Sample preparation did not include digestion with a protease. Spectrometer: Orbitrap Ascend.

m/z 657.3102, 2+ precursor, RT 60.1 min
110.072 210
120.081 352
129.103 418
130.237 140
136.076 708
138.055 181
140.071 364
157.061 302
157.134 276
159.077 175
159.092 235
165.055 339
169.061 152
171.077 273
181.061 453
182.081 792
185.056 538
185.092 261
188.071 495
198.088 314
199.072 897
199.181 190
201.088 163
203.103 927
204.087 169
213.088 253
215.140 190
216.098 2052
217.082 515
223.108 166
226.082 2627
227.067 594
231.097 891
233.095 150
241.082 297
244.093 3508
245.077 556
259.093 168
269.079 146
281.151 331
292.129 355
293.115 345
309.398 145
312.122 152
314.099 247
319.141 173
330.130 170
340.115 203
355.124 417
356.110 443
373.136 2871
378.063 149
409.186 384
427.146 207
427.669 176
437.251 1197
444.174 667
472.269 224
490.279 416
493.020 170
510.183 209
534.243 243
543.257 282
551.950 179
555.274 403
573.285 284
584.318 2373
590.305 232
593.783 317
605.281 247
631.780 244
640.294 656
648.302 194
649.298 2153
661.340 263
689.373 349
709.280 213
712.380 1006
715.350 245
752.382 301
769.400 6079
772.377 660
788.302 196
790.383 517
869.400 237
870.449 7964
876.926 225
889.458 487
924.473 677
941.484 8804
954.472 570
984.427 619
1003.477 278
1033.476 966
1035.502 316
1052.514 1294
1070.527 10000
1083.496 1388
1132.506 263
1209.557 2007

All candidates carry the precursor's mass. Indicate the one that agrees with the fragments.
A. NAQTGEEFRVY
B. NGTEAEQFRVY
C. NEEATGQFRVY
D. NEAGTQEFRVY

C fits best. Match counts for b and y ions: 5 for A, 6 for B, 13 for C and 7 for D.

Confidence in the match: near certain, 99%
Peak identities: 182.081: y1 | 281.151: y2 | 437.251: y3 | 584.318: y4 | 712.380: y5 | 769.400: y6 | 870.449: y7 | 941.484: y8 | 1070.527: y9 | 244.093: b2 | 373.136: b3 | 444.174: b4 | 1033.476: b9 | 1052.514: y9-H2O | 226.082: b2-H2O | 227.067: b2-NH3 | 355.124: b3-H2O | 356.110: b3-NH3 | 427.146: b4-NH3 | 216.098: a2 | 648.302: parent-H2O++ | 159.077: internal TG | 201.088: internal EA | 231.097: internal EE-CO | 241.082: internal EE-H2O | 259.093: internal EE | 312.122: internal EEA-H2O | 330.130: internal EEA | 120.081: imm. F | 136.076: imm. Y